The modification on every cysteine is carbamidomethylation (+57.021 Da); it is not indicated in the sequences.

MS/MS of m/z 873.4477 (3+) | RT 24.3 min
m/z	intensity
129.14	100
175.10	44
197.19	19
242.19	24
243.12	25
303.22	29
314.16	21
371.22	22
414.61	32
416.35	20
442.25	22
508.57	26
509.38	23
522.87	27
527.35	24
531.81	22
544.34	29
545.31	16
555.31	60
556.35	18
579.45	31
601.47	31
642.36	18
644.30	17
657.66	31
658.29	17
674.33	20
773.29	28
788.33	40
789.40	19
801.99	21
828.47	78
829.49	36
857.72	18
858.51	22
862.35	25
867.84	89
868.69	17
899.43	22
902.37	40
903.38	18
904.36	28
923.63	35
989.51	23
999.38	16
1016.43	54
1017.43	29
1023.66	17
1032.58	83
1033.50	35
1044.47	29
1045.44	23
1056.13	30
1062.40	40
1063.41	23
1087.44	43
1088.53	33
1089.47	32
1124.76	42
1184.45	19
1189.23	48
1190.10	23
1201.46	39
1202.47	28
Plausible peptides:
1. KLEAISMMGTLELNANNNEEIKR - 99%
PTMs: none | Precursor mass error: +0.3 ppm | Share of listed intensity explained: 59% | Bonds covered: 18 of 22 | Species: Drosophila melanogaster | Measured neutral mass: 2617.321 Da | Order not fixed by the main ion series: K1-L2, G9-T10, L11-E12
Assignments: 175.10 is y1 | 242.19 is b2 | 303.22 is y2 | 371.22 is b3 | 416.35 is y3 | 442.25 is b4 | 531.81 is b10 2+ | 544.34 is y9 2+ | 555.31 is b5 | 556.35 is b5 iso1 | 579.45 is b11-H2O 2+ | 601.47 is y10 2+ | 642.36 is b6 | 657.66 is y11 2+ | 674.33 is y5 | 773.29 is b7 | 788.33 is y6 | 789.40 is y6 iso1 | 801.99 is b15 2+ | 857.72 is y15 2+ | 902.37 is y7 | 903.38 is y7 iso1 | 904.36 is b8 | 923.63 is y16 2+ | 999.38 is y8-NH3 | 1016.43 is y8 | 1017.43 is y8 iso1 | 1032.58 is y18 2+ | 1044.47 is b10-H2O | 1062.40 is b10 | 1063.41 is b10 iso1 | 1087.44 is y9 | 1088.53 is y9 iso1 | 1124.76 is y20 2+ | 1184.45 is y10-NH3 | 1189.23 is y21 2+ | 1201.46 is y10 | 1202.47 is y10 iso1

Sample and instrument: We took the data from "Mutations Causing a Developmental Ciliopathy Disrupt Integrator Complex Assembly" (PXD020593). Species listed for the study: Drosophila melanogaster and Homo sapiens. Recorded for this sample: strain: S2. For digestion, trypsin was used. These spectra were measured on Orbitrap Fusion. Fragments were measured at unit resolution, so match them within 0.5 m/z.